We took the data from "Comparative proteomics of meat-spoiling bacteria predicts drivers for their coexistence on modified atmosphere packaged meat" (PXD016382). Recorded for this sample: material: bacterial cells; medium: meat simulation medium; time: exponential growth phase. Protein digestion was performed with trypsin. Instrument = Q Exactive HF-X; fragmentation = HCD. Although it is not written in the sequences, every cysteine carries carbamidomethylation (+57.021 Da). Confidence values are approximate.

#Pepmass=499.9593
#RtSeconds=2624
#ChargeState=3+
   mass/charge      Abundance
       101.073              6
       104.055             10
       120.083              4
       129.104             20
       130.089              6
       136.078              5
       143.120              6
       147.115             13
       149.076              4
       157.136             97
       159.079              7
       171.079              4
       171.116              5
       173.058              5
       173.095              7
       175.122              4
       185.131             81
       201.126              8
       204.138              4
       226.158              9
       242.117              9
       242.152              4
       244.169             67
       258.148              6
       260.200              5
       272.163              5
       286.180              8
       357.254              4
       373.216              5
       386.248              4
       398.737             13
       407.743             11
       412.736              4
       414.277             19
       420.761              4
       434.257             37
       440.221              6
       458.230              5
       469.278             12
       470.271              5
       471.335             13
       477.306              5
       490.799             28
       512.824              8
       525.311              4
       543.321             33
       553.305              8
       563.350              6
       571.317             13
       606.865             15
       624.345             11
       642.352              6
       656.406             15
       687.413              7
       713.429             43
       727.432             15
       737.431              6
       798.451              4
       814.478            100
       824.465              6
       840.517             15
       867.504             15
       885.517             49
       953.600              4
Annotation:
147.115: y1 +K
204.138: y2 +G
727.432: y7
840.517: y8 +I
420.761: y8^2
953.600: y9 +I
477.306: y9^2
512.824: y10^2 +A
563.350: y11^2 +T
606.865: y12^2 +S
173.058: b2 +DG
129.104: y1-H2O
130.089: y1-NH3
286.180: y3-NH3
258.148: a3
Peptide candidates:
* DGLSTAIIGRPNVGK | 90%
Precursor mass error: +16.7 ppm | Share of listed intensity explained: 14% | Source protein: tRNA modification GTPase MnmE (mnmE, A0A1D2M074) | Position in protein: 222-236 | Protein's organism: Brochothrix thermosphacta
Another precursor seems to contribute: IATGLEGLPK (2+, m/z 499.81): b2 185.131, y2 244.169, y3 357.254, y4 414.277, y5 543.321, b7 642.352, y6 656.406, y7 713.429, y8 814.478, y9 885.517